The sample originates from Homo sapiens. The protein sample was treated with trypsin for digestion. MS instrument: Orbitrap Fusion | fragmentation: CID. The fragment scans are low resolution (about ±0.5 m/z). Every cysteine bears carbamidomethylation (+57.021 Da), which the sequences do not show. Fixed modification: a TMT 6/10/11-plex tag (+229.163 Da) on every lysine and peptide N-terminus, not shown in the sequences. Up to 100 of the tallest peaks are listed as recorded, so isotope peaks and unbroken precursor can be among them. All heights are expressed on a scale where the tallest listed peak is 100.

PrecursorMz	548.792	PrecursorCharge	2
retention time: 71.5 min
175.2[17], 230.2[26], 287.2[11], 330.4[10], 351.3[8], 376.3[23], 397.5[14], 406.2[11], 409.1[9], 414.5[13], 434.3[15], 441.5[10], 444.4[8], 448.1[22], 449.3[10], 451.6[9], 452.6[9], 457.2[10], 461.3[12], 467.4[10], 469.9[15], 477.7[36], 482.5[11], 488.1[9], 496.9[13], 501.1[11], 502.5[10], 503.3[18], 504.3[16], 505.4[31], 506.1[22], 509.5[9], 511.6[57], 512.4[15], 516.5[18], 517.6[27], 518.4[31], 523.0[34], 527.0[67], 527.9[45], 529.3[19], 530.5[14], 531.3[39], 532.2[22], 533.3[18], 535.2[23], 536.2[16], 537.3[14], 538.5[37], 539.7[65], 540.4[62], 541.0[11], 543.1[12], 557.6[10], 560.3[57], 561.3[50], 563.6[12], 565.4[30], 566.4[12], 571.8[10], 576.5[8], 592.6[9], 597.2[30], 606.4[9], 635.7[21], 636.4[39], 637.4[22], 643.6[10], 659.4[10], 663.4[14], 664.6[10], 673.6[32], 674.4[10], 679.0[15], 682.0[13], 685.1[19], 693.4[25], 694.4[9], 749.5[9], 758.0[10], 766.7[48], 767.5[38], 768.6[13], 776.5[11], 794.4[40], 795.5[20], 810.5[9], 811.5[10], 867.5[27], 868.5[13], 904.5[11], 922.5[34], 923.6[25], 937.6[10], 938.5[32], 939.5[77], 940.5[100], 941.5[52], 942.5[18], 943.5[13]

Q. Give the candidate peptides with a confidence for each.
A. GFMAGTQR, firm

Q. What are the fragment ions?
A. 175.2 y1+; 287.2 b1+; 434.3 b2+; 461.3 y4+; 539.7 precursor-H2O++; 565.4 b3+; 566.4 b3+ isotope; 636.4 b4+; 663.4 y6+; 693.4 b5+; 694.4 b5+ isotope; 776.5 b6-H2O+; 794.4 b6+; 795.5 b6+ isotope; 810.5 y7+; 904.5 b7-H2O+; 922.5 b7+; 923.6 b7+ isotope

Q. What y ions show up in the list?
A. y1, y4, y6 and y7.

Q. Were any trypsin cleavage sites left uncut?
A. No missed sites.

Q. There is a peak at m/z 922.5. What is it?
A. At m/z 922.5: b7+, corresponding to the first 7 residues (GFMAGTQ), charge 1+.

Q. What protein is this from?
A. AT-rich interactive domain-containing protein 1B (ARID1B, Q8NFD5), residues 861 to 868.